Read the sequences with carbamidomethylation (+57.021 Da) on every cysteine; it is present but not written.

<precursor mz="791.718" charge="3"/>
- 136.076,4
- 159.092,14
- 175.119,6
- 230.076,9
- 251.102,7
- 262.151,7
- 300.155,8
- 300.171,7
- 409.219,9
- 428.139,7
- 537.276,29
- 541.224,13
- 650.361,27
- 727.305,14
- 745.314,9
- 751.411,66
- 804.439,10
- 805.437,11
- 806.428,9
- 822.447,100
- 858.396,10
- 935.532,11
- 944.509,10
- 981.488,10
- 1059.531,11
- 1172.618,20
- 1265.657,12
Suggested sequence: ESDNIWISYSENIATLQFSR [secure, 99%]
Molecular formula: C105H157N27O36
Bonds covered: 11 of 19
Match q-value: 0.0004
Precursor neutral mass: 2372.132 Da
Residues whose order the peaks leave open: E1-W6, S8-Y9, S10-N12
Assigned peaks:
136.076	imm. Y
159.092	imm. W
175.119	y1
230.076	int(DN)
251.102	int(SY)
262.151	y2
300.171	int(IW)
409.219	y3
428.139	b4-H2O
537.276	y4
541.224	b5-H2O
650.361	y5
727.305	b6-H2O
745.314	b6
751.411	y6
804.439	y7-H2O
822.447	y7
858.396	b7
935.532	y8
1265.657	y11

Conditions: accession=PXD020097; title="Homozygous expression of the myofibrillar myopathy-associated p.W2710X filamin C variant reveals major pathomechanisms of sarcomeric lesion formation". The sample originates from Mus musculus. Recorded for this sample: material: soleus muscle fiber sarcoplasm, laser-microdissected; extract: tryptic digest. enzyme=trypsin. For these measurements the instrument was Q Exactive.